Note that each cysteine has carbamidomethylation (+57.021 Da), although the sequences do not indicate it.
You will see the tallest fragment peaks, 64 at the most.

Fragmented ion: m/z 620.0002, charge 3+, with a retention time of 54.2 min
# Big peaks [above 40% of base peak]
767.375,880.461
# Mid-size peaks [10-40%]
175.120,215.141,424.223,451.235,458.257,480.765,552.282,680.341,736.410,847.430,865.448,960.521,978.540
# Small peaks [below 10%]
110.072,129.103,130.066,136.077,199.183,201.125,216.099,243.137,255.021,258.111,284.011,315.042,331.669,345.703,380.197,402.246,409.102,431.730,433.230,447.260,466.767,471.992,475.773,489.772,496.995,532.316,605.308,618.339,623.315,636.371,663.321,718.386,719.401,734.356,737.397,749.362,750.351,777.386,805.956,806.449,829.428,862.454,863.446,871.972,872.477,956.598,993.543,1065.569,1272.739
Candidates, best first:
1. ELHKDIEILSQTFER	99%
Modified residues: none; Molecular formula: C82H132N22O27; Calculated monoisotopic mass: 1856.9632 Da; Mass error: +8.4 ppm; Cleavages seen: 11 of 14; Protein match: Dynein regulatory complex subunit 2 (CCDC65, Q8IXS2); Location: 76-90; Protein's organism: Homo sapiens; Observed mass: 1856.979 Da
Peak assignments: {"110.072": "Imm-H", "175.120": "y1", "201.125": "internal LS", "215.141": "a2", "216.099": "internal SQ", "243.137": "b2", "331.669": "y5-H2O++", "380.197": "b3", "424.223": "b7-H2O++", "431.730": "y7-H2O++", "433.230": "b7++", "451.235": "y3", "480.765": "b8-H2O++", "489.772": "b8++", "552.282": "y4", "605.308": "b5-H2O", "618.339": "y10++", "623.315": "b5", "663.321": "y5-NH3", "680.341": "y5", "718.386": "b6-H2O", "736.410": "b6", "749.362": "y6-H2O", "750.351": "y6-NH3", "767.375": "y6", "847.430": "b7-H2O", "862.454": "y7-H2O", "865.448": "b7", "880.461": "y7", "960.521": "b8-H2O", "978.540": "b8", "993.543": "y8"}

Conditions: Species sampled: Homo sapiens. Proteins were digested with trypsin. Acquired with HCD fragmentation.